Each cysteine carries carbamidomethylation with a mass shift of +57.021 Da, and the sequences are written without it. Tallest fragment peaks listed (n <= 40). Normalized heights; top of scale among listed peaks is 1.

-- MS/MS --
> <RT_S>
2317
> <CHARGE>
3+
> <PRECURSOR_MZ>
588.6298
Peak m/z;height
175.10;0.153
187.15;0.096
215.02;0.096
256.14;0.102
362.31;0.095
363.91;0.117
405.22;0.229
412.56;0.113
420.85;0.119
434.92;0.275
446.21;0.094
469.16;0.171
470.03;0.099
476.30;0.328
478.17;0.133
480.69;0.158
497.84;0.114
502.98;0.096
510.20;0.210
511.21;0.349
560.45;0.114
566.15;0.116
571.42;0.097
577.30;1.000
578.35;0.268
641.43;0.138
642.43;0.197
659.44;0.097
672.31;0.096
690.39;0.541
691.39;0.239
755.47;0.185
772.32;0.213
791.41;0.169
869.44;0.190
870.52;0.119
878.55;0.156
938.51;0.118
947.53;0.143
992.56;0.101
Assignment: QYVHMLNSTLTATER (confidence 99%)
Modified residues: none | Precursor mass error: +0.2 ppm | Bonds covered: 9 of 14 | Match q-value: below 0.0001 | Measured neutral mass: 1762.868 Da | Order not fixed by the main ion series: Q1-M5, T13-E14
Matched peaks:
y5 577.30
y6 690.39
b4-NH3 511.21
y4 476.30
b7-H2O^2 434.92
y5+i 578.35
y6+i 691.39
y3 405.22
b6 772.32
b4-H2O 510.20
b7-NH3 869.44
y7 791.41
y8 878.55
y1 175.10
b7-NH3+i 870.52
y9 992.56
b5 659.44

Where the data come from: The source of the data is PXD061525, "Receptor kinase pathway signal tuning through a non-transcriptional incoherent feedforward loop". Origin (species): Arabidopsis thaliana. Recorded for this sample: treatment: CLE45 peptide; material: roots; dose: 20 nM; time: 3 h treatment; extract: anti-GFP immunoprecipitate, gel lane 15-250 kDa. Protein cleavage by trypsin. Run on Orbitrap Fusion. Fragment tolerance: 0.5 m/z.